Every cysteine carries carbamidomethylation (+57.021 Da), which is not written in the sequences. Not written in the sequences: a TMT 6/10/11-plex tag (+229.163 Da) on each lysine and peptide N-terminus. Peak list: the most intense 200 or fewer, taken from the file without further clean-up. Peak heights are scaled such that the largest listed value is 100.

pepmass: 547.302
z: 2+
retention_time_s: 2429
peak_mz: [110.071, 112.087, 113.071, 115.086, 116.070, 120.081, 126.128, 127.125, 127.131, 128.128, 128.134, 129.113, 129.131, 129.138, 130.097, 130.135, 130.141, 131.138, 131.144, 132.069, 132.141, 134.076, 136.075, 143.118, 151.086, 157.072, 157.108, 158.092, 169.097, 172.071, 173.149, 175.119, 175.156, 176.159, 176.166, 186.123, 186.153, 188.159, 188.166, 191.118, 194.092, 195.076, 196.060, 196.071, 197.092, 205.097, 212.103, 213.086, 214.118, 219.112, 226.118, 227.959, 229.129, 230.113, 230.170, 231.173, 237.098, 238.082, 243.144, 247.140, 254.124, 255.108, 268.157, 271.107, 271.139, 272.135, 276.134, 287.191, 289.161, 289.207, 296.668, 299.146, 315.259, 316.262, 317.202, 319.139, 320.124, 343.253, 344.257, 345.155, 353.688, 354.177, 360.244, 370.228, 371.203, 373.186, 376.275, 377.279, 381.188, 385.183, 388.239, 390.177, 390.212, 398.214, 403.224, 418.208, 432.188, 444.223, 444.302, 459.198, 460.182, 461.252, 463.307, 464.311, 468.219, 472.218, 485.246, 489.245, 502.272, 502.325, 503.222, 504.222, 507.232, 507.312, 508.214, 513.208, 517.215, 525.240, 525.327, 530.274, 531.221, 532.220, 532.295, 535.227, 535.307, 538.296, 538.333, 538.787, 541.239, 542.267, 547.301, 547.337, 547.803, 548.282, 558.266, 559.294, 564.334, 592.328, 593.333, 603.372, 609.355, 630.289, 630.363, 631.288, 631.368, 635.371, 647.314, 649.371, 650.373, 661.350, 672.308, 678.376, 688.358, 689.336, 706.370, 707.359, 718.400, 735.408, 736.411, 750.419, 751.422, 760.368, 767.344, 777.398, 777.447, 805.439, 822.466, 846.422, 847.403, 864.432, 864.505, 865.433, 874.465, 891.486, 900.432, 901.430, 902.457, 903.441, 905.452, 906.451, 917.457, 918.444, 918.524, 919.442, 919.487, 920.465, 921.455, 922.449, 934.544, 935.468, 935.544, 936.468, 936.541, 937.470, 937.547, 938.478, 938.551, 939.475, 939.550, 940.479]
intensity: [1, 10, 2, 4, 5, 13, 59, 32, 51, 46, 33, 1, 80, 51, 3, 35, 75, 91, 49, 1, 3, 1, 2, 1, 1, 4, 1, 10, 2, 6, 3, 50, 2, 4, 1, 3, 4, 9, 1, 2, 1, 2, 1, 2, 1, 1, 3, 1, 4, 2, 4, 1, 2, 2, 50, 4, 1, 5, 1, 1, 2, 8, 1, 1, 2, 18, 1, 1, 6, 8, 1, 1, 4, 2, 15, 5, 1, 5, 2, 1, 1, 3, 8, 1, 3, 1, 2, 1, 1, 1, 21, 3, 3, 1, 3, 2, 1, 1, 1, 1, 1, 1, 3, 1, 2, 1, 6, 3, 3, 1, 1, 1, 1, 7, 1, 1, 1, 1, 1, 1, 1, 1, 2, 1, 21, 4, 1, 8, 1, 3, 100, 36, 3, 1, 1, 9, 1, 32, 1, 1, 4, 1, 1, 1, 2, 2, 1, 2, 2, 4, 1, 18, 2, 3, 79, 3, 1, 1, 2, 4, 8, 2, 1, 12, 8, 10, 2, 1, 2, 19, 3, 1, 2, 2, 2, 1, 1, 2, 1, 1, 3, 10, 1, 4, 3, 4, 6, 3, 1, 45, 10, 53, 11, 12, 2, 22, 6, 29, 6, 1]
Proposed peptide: SAFGNVNR (prob. 0.99)
PTMs: only the fixed ones | Theoretical neutral mass: 1092.5879 Da | Intensity explained: 70% | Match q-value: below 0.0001 | Protein's organism: Drosophila melanogaster | Measured neutral mass: 1092.589 Da
Explained peaks:
Imm-R-NH3	112.087
Imm-F	120.081
reporter	126.128
reporter	127.125
reporter	127.131
reporter	128.128
reporter	128.134
Imm-R	129.113
reporter	129.131
reporter	129.138
reporter	130.135
reporter	130.141
reporter	131.138
reporter	131.144
reporter isotope	132.141
y(1)-H2O	157.108
y(1)-NH3	158.092
int. GN	172.071
y(1)	175.119
int. NV-CO	186.123
int. AF-CO	191.118
int. FG	205.097
int. NV	214.118
int. AF	219.112
intact tag	230.170
intact tag isotope	231.173
int. GNV	271.139
y(2)-NH3	272.135
int. AFG	276.134
y(2)	289.161
a(1)	289.207
b(1)	317.202
int. FGN	319.139
y(6)^2+	353.688
a(2)	360.244
b(2)-H2O	370.228
y(3)-NH3	371.203
int. GNVN	385.183
b(2)	388.239
int. AFGN	390.177
int. FGNV	418.208
y(4)-NH3	485.246
y(4)	502.272
a(3)	507.312
b(3)	535.307
prec-H2O^2+	538.296
prec-NH3^2+	538.787
y(5)-NH3	542.267
prec^2+	547.301
prec^2+ isotope	547.803
y(5)	559.294
a(4)	564.334
b(4)	592.328
b(4) isotope	593.333
a(5)	678.376
b(5)-H2O	688.358
b(5)	706.370
y(7)-NH3	760.368
y(7)	777.398
a(6)	777.447
b(6)	805.439
a(7)	891.486
b(7)-NH3	902.457
b(7)	919.487

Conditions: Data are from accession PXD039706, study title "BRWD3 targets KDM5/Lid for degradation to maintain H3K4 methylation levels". Organism: Drosophila melanogaster. Recorded for this sample: material: embryos; time: 18-24 h after egg laying; extract: anti-HA immunoprecipitation; mixed conditions: BRWD3-HA IP and Oregon-R control IP, 3 replicates each. The proteins had been digested by trypsin. MS/MS on Orbitrap Fusion, fragmentation by HCD.